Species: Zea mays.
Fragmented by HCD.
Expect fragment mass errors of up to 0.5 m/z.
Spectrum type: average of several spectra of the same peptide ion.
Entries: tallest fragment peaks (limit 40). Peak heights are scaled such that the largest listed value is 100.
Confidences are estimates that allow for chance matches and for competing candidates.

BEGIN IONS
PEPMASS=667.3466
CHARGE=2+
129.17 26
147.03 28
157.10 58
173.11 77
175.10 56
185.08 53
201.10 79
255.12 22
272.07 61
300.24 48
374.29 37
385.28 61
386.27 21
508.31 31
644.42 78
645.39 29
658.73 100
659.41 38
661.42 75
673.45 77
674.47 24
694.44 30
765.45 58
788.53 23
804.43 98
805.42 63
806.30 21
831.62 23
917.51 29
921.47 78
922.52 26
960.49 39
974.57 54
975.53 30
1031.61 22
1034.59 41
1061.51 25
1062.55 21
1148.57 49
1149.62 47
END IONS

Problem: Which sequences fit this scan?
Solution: RFLEDLGEAQR - 0.99

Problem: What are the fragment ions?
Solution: 129.17 = a1, 157.10 = y1-H2O, 175.10 = y1, 374.29 = y3, 658.73 = precursor-H2O²⁺, 661.42 = b5, 673.45 = y6, 674.47 = y6 iso1, 788.53 = y7, 831.62 = b7, 917.51 = y8, 960.49 = b8, 1031.61 = b9

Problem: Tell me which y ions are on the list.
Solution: y1, y3, y6, y7 and y8.

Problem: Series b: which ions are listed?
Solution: b5, b7, b8 and b9.

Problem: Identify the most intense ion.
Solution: It is precursor-H2O²⁺ at m/z 658.73: the whole peptide after loss of water.

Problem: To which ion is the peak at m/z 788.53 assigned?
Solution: At m/z 788.53: y7, corresponding to the last 7 residues (DLGEAQR), charge 1+.